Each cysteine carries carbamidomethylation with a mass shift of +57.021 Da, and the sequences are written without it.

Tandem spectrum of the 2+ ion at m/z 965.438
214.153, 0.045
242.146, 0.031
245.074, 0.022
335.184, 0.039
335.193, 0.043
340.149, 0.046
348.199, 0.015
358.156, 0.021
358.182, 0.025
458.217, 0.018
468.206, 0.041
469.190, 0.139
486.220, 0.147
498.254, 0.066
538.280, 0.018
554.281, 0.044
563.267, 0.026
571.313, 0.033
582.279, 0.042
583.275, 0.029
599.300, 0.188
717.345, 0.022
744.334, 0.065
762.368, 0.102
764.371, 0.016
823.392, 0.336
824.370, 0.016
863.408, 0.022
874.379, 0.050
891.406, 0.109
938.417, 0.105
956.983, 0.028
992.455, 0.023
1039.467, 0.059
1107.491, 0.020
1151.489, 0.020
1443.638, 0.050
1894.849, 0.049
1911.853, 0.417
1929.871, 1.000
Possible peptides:
  QLDELYETDPNNYTSK, probability 0.99
Modified residues: none
Molecular formula: C83H124N20O33
Theoretical neutral mass: 1928.8640 Da
Share of listed intensity explained: 74%
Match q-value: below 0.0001
Source protein: Activator of stress genes 1 (ASG1, P40467)
Protein's organism: Saccharomyces cerevisiae
Annotated peaks: [(1929.871, "prec"), (823.392, "y7"), (599.300, "b5"), (486.220, "b4"), (469.190, "b4-17"), (891.406, "b7"), (938.417, "y8"), (762.368, "b6"), (498.254, "y4"), (1039.467, "y9"), (874.379, "b7-17"), (340.149, "b3-17"), (214.153, "a2"), (335.193, "y3"), (582.279, "b5-17"), (468.206, "b4-18"), (242.146, "b2"), (992.455, "b8"), (863.408, "a7"), (245.074, "int(DE)"), (1107.491, "b9"), (1151.489, "y10-17")]

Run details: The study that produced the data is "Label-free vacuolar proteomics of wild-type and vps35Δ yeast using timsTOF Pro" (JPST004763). The sample derives from Saccharomyces cerevisiae. The enzyme used for digestion was trypsin. The experiment used timsTOF Pro as its mass spectrometer.